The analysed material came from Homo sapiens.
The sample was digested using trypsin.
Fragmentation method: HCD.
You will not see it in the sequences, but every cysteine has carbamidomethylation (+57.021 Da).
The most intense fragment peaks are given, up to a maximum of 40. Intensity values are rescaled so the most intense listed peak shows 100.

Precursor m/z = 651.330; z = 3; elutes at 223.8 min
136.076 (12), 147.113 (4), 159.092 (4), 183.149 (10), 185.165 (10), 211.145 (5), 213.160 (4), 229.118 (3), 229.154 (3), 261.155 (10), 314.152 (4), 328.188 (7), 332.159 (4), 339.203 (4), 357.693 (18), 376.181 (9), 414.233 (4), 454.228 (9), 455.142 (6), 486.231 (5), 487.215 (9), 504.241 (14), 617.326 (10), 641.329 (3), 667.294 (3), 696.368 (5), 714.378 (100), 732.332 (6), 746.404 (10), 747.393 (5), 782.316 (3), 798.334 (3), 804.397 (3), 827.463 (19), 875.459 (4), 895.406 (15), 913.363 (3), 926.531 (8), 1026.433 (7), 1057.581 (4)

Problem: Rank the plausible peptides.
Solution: VLDLMCYMVLPIQDGGK, 99%

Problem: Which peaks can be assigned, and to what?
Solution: Imm-Y (136.08), y1 (147.11), int. LP-CO (183.15), a2 (185.17), int. LP (211.15), b2 (213.16), int. LD (229.12), y3 (261.16), b3 (328.19), int. PIQ (339.20), y7++ (357.69), y4 (376.18), y8++ (414.23), int. PIQD (454.23), int. MCY (455.14), y5-H2O (486.23), y5-NH3 (487.22), y5 (504.24), y6 (617.33), y7-H2O (696.37), y7 (714.38), y8 (827.46), b7 (895.41), y9 (926.53), y10 (1057.58)